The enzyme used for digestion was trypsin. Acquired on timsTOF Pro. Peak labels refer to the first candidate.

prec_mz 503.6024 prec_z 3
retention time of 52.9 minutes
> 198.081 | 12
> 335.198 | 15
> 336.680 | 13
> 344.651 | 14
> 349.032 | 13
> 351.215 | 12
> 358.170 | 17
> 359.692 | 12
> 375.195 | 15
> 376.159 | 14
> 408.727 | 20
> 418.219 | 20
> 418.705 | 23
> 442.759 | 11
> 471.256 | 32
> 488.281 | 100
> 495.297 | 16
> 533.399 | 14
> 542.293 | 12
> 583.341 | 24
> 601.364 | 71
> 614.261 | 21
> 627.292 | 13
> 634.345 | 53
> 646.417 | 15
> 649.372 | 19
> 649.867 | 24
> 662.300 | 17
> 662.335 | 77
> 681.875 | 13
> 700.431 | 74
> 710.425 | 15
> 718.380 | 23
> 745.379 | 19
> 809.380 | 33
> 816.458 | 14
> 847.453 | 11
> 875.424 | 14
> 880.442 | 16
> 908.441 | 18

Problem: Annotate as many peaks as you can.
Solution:
  375.20 y3
  488.28 y4
  601.36 y5
  700.43 y6
  418.22 b3
  662.34 b5
  809.38 b6
  908.44 b7
  358.17 y3-NH3
  471.26 y4-NH3
  745.38 b6-CH4SO
  634.35 a5
  880.44 a7

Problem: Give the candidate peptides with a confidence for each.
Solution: FNRPFM(+15.99)VIIAER (confident, 99%)

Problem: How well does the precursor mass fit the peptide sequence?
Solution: Calculated m/z 503.6063 implies an error of -7.7 ppm.